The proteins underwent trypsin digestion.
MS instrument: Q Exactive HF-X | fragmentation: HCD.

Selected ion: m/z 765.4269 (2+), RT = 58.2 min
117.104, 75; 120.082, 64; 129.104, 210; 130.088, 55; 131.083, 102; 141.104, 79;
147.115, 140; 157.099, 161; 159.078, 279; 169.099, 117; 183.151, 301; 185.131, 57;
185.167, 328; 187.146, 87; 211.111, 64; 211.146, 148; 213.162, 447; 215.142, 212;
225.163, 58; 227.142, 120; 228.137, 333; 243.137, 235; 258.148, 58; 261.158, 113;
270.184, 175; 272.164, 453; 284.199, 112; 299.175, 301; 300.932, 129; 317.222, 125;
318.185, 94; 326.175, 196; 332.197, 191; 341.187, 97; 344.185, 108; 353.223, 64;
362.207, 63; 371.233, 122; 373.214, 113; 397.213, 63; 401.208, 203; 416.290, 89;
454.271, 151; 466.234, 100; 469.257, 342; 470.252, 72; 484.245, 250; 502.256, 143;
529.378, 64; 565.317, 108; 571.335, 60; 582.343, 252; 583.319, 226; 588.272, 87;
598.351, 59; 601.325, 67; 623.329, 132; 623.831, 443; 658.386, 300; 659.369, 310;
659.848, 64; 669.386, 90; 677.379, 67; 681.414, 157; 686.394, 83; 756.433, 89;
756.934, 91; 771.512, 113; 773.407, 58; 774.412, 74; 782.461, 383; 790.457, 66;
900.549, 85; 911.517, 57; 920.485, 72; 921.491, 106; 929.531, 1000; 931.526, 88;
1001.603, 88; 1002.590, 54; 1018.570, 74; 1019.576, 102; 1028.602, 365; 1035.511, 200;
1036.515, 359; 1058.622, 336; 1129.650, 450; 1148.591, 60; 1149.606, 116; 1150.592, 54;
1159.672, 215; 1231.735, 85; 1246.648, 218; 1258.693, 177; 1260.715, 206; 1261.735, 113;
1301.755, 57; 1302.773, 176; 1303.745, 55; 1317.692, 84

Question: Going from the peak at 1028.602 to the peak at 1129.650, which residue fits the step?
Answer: Delta = 101.048; match: threonine (T) (residue mass 101.048).

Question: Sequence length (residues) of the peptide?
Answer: The peptide is 15 residues long.

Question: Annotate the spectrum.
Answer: y1 +K = 147.115, y3 +GG = 261.158, y4 +A = 332.197, y5 +H = 469.257, y6 +L = 582.343, y7 +V = 681.414, y8 +T = 782.461, y9 +F = 929.531, y10 +V = 1028.602, y11 +T = 1129.650, y12 +E = 1258.693, y13^2 +L = 686.394, b2 +SA = 159.078, b3 +L = 272.164, b4 +E = 401.208, b5 +T = 502.256, b6 +V = 601.325, y1-H2O = 129.104, y1-NH3 = 130.088, y6-NH3 = 565.317, y9-H2O = 911.517, b5-H2O = 484.245, b6-H2O = 583.319, a2 = 131.083, a4 = 373.214, internal LET-H2O = 326.175, internal LET = 344.185, imm F = 120.082

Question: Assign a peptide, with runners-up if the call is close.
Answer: SALETVFTVLHAGGK (99%)
Apparently also in the isolation window: GVLTTGTEIEIVGLK [z=2] - b2 = 157.099, b3 = 270.184, y3 = 317.222, b4 = 371.233, y4 = 416.290, y5 = 529.378, y7 = 771.512, y8 = 900.549, y9 = 1001.603, y10 = 1058.622, y11 = 1159.672, y12 = 1260.715